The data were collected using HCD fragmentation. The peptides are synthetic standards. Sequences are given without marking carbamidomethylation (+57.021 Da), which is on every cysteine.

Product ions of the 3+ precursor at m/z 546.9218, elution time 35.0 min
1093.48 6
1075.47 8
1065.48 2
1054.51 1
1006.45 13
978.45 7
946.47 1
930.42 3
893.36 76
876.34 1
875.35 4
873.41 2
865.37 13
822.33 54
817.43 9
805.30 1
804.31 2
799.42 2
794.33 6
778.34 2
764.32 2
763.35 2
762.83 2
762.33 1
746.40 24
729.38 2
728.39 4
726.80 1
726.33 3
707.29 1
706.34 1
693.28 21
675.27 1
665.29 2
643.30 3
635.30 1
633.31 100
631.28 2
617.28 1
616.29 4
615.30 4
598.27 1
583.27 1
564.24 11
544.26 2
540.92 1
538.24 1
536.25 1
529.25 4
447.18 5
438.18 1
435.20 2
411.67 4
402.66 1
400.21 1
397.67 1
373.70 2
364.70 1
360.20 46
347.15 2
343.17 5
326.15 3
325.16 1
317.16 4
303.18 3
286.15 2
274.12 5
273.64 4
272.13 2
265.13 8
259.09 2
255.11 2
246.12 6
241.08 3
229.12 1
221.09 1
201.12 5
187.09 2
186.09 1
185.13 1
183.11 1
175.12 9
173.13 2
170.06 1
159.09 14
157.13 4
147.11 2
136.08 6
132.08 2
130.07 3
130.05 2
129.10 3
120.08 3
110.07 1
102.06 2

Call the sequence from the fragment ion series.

Neutral precursor mass: 1637.744 Da, from m/z 546.9218 at charge 3+.

The y ladder begins at 19.018 (water plus a proton) and is read from the C-terminus:
y1 175.12: +156.10 = R
y2 303.18: +128.06 = Q
y3 360.20: +57.02 = G
y5 633.31: +273.11 = a gap (could be C(+57.02) + L/I, or S + W, in either order)
y6 746.40: +113.09 = L/I
y7 817.43: +71.03 = A
y8 946.47: +129.04 = E
Last y ion to MH+: 692.28 = an unassigned stretch

Series: b; read from: N-terminus; start: a proton (1.007):
b2 272.13: +271.12 = a gap (could be D + R, in either order)
b3 435.20: +163.07 = Y
b4 564.24: +129.04 = E
b5 693.28: +129.04 = E
b6 822.33: +129.05 = E
b7 893.36: +71.03 = A
b8 1006.45: +113.09 = L/I
b9 1093.48: +87.03 = S

Given the precursor mass, the b ion at 1093.48 and the y ion at 360.20 break bonds that are 186.08 apart: W

From these steps alone: [gap 271.12]YEEEALSWGQR. I and L are not distinguished.

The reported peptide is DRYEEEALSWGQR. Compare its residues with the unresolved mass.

DR weighs 271.128, for the gap of 271.12.
Calculated mass 1637.743 Da; observed 1637.744 Da.

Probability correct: 99%
Explained peaks:
102.06 imm. E
136.08 imm. Y
157.13 int. AL-CO
159.09 imm. W
173.13 int. LS-CO
175.12 y1+
183.11 int. LS-H2O
185.13 int. AL
186.09 int. GQ
201.12 int. LS
241.08 int. EE-H2O
246.12 int. SW-CO
255.11 b2-NH3+
259.09 int. EE
265.13 y4-NH3++
272.13 b2+
273.64 y4++
274.12 int. SW
286.15 y2-NH3+
303.18 y2+
317.16 y5++
343.17 y3-NH3+
347.15 b5++
360.20 y3+
364.70 y6-H2O++
373.70 y6++
400.21 y7-H2O++
402.66 b6-H2O++
411.67 b6++
435.20 b3+
438.18 b7-H2O++
447.18 b7++
529.25 y4-NH3+
536.25 a4+
538.24 b9-H2O++
540.92 p-H2O+++
564.24 b4+
615.30 y5-H2O+
616.29 y5-NH3+
631.28 b10-H2O++
633.31 y5+
675.27 b5-H2O+
693.28 b5+
728.39 y6-H2O+
746.40 y6+
794.33 a6+
799.42 y7-H2O+
804.31 b6-H2O+
805.30 b6-NH3+
817.43 y7+
822.33 b6+
865.37 a7+
875.35 b7-H2O+
876.34 b7-NH3+
893.36 b7+
946.47 y8+
978.45 a8+
1006.45 b8+
1065.48 a9+
1075.47 b9-H2O+
1093.48 b9+